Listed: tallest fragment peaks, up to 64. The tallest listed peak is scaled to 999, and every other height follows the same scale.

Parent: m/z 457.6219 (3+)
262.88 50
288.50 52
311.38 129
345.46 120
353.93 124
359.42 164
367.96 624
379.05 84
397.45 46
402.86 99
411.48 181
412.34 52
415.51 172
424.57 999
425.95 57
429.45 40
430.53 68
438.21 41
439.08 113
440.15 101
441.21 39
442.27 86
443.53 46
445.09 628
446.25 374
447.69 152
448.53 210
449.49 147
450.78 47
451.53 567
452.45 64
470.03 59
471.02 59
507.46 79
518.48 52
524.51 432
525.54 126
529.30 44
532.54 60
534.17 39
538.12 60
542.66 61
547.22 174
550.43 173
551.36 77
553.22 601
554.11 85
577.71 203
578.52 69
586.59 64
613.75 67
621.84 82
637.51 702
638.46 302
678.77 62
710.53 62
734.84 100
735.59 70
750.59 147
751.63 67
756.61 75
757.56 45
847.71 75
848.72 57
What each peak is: 451.53 [y(3)+] | 550.43 [y(4)+] | 637.51 [y(5)+] | 750.59 [y(6)+] | 847.71 [y(7)+] | 424.57 [y(7)++] | 524.51 [b(5)+] | 311.38 [b(6)++] | 367.96 [b(7)++] | 542.66 [b(10)++] | 507.46 [b(5)-NH3+] | 411.48 [b(4)+ or b(8)++] | 452.45 [y(3)+ isotope] | 525.54 [b(5)+ isotope] | 551.36 [y(4)+ isotope] | 638.46 [y(5)+ isotope] | 751.63 [y(6)+ isotope]
Rank 1: KKGPIPLSVYLR
Certainty: 99%
Mods: none
Formula: C65H111N17O15
Monoisotopic mass: 1369.8446 Da
Precursor mass error: -0.5 ppm
Explained intensity: 48%
Bonds covered: 6 of 11
Protein: Uncharacterized protein (SELMODRAFT_170832, D8RES0)
Position in protein: 21-32
Observed mass: 1369.844 Da
Stretches of unproven order: K1-I5, L11-R12

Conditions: The sample is from Selaginella moellendorffii. Experimental condition: run type: fraction series; material: green tissue; extract: native protein extract, size exclusion chromatography; fraction: SEC fraction 05. The digesting enzyme was trypsin. Run on Orbitrap Fusion Lumos. Fragment tolerance: 0.5 m/z.